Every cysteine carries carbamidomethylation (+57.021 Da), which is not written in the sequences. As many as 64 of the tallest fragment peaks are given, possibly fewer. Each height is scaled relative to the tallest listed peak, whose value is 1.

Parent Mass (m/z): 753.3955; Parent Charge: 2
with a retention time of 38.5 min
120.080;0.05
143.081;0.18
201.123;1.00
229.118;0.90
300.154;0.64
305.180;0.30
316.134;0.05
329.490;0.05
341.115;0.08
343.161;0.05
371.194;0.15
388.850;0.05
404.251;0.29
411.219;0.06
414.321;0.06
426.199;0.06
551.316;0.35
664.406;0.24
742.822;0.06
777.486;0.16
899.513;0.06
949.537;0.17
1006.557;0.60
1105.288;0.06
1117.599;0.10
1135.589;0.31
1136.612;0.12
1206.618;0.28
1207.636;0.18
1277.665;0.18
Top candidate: DIAAEGGDILFVGTK (high, 99%)
Mods: none | Calculated mass: 1504.7773 Da | Bonds covered: 10 of 14 | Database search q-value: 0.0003
Marked peaks:
y3 +GTK 305.180
y4 +V 404.251
y5 +F 551.316
y6 +L 664.406
y7 +I 777.486
y9 +GD 949.537
y10 +G 1006.557
y11 +E 1135.589
y12 +A 1206.618
y13 +A 1277.665
b2 +DI 229.118
b3 +A 300.154
b4 +A 371.194
y11-H2O 1117.599
a2 201.123
internal-AA 143.081
internal-GGDI 343.161
immonium F 120.080

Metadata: Digestion enzyme: trypsin. Instrument and fragmentation method: Q Exactive HF, HCD.